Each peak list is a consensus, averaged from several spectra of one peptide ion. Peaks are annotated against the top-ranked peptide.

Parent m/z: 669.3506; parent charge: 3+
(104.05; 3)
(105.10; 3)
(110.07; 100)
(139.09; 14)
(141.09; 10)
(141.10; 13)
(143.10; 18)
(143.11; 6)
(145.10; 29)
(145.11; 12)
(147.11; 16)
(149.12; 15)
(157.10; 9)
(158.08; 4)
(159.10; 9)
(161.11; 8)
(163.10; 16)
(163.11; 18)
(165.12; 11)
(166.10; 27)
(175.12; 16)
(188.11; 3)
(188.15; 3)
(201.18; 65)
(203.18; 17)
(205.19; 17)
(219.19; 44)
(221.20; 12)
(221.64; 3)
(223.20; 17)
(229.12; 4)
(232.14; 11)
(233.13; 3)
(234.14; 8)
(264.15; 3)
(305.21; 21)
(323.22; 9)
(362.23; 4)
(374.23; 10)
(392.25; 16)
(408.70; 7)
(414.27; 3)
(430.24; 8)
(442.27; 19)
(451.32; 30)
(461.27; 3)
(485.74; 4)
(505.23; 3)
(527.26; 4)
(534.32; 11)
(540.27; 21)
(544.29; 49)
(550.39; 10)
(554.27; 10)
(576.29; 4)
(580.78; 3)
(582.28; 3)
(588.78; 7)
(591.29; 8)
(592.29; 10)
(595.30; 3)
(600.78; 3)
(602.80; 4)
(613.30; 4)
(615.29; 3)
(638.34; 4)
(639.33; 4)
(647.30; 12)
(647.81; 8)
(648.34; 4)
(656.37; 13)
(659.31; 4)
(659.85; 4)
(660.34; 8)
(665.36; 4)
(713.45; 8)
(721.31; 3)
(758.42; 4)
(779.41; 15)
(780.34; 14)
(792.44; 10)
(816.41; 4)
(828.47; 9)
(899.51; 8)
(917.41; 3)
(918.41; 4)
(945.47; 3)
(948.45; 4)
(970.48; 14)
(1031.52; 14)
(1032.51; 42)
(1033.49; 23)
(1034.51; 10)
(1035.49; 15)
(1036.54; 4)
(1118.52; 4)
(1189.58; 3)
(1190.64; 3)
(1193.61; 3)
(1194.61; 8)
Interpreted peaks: 451.32 [y_1], 550.39 [y_2], 713.45 [y_3], 828.47 [y_4], 899.51 [y_5], 1190.64 [y_8], 442.27 [b_1], 221.64 [b_1^2], 656.37 [b_3], 816.41 [b_4], 408.70 [b_4^2], 970.48 [b_6], 485.74 [b_6^2], 554.27 [b_7^2], 647.30 [b_9^2], 638.34 [b_3-18], 580.78 [b_8-18^2], 414.27 [a_1], 110.07 [Imm-H], 305.21 [tag ion], 647.81 [b_9^2 isotope]
Call: [iTRAQ8plex]-HVDC[Carbamidomethyl]PGHADYVK[iTRAQ8plex]
P(correct): 99%
Could also be: none
PTMs: an iTRAQ 8-plex tag on the N-terminus, carbamidomethylation on C4 and an iTRAQ 8-plex tag on K12; Calculated monoisotopic mass: 2005.0301 Da; Matched intensity: 25%; Backbone bonds with an ion: 9 of 11; Order not shown by the fragments: V2-D3, P5-G6

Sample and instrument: Taxonomy: Escherichia coli. Precursors were fragmented using HCD.